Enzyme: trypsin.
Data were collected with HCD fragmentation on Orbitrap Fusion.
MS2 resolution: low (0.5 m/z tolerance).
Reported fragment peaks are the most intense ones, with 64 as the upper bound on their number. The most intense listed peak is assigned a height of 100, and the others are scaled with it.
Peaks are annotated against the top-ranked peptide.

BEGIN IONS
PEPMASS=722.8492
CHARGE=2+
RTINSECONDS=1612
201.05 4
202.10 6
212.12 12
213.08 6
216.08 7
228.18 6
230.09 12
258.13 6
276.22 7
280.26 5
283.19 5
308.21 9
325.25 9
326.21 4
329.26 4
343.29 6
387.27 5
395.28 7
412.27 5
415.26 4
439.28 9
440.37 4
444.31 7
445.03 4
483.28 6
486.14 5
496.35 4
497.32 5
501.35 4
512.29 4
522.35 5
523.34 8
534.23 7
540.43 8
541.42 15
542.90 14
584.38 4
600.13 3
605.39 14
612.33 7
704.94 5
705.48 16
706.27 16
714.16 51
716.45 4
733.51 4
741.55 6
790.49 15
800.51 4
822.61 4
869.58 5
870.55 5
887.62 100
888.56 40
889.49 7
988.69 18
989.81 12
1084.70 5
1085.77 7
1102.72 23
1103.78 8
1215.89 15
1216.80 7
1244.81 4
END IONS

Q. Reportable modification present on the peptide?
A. No.

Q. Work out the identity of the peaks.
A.
- y2 +EK, 276.22
- y5 +AEE, 605.39
- y6 +Q, 733.51
- y7 +G, 790.49
- y8 +P, 887.62
- y9 +T, 988.69
- y10 +N, 1102.72
- y11 +L, 1215.89
- b3 +QTL, 343.29
- y6-NH3, 716.45
- y8-H2O, 869.58
- y10-H2O, 1084.70
- y10-H2O++, 542.90
- b3-H2O, 325.25
- b4-H2O, 439.28
- b5-H2O, 540.43
- b5-NH3, 541.42
- b8-H2O, 822.61
- p-H2O++, 714.16
- y8 M+1, 888.56
- y9 M+1, 989.81
- y10 M+1, 1103.78
- y11 M+1, 1216.80

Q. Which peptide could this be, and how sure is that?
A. QTLNTPGQAEEEK (99%)

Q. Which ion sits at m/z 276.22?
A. That peak, m/z 276.22, is y2: the last 2 residues (EK), charge 1+.

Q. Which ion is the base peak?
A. m/z 887.62 represents y8, namely the last 8 residues (PGQAEEEK), charge 1+.